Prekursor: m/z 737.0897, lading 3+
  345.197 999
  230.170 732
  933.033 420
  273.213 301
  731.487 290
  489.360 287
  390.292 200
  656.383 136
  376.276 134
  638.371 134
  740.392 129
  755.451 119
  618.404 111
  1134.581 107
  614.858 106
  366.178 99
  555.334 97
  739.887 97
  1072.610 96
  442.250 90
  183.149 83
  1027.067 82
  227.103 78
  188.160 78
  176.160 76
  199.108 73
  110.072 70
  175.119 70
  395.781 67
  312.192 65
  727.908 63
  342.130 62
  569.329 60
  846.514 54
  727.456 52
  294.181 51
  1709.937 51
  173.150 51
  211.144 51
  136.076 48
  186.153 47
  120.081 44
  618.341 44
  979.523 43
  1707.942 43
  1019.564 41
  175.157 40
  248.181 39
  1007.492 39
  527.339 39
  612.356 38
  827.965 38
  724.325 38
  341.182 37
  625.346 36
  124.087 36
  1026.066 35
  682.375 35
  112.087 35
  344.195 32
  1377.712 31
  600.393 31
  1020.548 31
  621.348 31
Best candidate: no confident match
Measured neutral mass: 2208.247 Da

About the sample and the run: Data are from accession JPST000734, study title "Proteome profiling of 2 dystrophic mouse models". Sample source (organism): Mus musculus. The peptides come from proteins digested with trypsin. Instrument: Q Exactive (fragmentation by HCD).